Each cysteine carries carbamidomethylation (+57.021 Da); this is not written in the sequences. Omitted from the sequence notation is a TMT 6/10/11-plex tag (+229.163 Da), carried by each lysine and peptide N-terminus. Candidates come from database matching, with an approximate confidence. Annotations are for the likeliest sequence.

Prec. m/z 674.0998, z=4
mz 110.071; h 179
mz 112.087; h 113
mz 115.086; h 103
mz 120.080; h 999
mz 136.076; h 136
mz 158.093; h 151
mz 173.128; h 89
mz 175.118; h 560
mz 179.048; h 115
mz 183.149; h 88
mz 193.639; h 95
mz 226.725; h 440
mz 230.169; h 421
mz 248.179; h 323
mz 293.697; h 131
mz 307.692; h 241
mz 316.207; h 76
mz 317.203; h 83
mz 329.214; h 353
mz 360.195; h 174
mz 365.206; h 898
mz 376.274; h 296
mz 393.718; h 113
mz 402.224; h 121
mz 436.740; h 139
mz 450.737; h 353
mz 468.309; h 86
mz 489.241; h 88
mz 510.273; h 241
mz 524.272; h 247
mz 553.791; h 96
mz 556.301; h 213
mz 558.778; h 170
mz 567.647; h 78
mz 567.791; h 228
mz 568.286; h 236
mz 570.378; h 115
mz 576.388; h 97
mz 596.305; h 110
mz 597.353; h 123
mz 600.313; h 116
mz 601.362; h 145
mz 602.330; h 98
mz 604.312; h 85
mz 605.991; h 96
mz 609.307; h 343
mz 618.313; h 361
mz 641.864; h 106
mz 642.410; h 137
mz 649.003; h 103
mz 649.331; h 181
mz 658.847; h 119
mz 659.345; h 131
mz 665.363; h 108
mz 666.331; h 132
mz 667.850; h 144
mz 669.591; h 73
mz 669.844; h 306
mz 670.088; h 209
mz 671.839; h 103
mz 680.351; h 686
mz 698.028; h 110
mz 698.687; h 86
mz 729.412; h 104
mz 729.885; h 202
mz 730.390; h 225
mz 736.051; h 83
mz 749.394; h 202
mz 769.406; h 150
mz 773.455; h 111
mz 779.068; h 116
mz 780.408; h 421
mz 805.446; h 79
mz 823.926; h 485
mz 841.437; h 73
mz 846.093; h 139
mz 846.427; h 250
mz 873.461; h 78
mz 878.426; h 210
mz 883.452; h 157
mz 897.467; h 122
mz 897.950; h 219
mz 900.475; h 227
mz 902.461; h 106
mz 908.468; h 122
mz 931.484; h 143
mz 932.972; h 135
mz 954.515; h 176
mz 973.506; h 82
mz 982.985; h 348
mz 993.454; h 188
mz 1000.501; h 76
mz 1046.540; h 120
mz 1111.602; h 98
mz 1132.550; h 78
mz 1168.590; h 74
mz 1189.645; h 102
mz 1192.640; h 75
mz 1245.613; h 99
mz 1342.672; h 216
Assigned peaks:
- y(1), 175.118
- y(3), 360.195
- y(4), 489.241
- y(5), 602.330
- y(6), 749.394
- y(7), 878.426
- y(8), 993.454
- y(11) 2+, 680.351
- y(12) 2+, 729.885
- y(13) 2+, 780.408
- y(14) 2+, 823.926
- y(15) 2+, 897.467
- y(17) 2+, 982.985
- b(1) 2+, 193.639
- b(3) 2+, 307.692
- b(4), 729.412
- b(4) 2+, 365.206
- b(5) 2+, 393.718
- b(6), 900.475
- b(6) 2+, 450.737
- b(7) 2+, 524.272
- b(8) 2+, 567.791
- b(9) 2+, 618.313
- b(10) 2+, 667.850
- b(13) 3+, 567.647
- b(14) 2+, 908.468
- b(14) 3+, 605.991
- b(15) 3+, 649.003
- b(16) 2+, 1046.540
- b(16) 3+, 698.028
- y(1)-NH3, 158.093
- y(9)-NH3, 1132.550
- y(10)-NH3, 1245.613
- y(11)-NH3, 1342.672
- y(11)-NH3 2+, 671.839
- b(2)-NH3, 468.309
- b(3)-NH3, 597.353
- b(5)-NH3, 769.406
- b(6)-NH3, 883.452
- b(8)-H2O 2+, 558.778
- b(9)-H2O 2+, 609.307
- b(10)-H2O 2+, 658.847
- b(10)-NH3 2+, 659.345
- p-H2O 4+, 669.591
- p-NH3 4+, 669.844
- imm R-NH3, 112.087
- imm F, 120.080
- tag ion, 230.169
- b(8) 2+ M+1, 568.286
- b(15) 3+ M+1, 649.331
- p-NH3 4+ M+1, 670.088
- y(12) 2+ M+1, 730.390
Top candidate: RVEDGNFSTVPLRDEFLENAR
Probability correct: 99%
Modifications: only the fixed ones
Backbone bonds with an ion: 16 of 20
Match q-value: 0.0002
Protein: Eukaryotic translation initiation factor 3 subunit E (TIF3E1, Q9C5Z3)
Residues: 326-346
Protein's organism: Arabidopsis thaliana
Order taken from the database: V2-E3, P11-R13, N19-A20

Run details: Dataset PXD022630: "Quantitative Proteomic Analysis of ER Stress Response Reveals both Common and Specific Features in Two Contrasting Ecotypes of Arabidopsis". The sample material stems from Arabidopsis thaliana. Sample details: material: whole seedlings. Proteins were proteolysed with trypsin. Spectra were acquired by HCD fragmentation; the instrument was Q Exactive.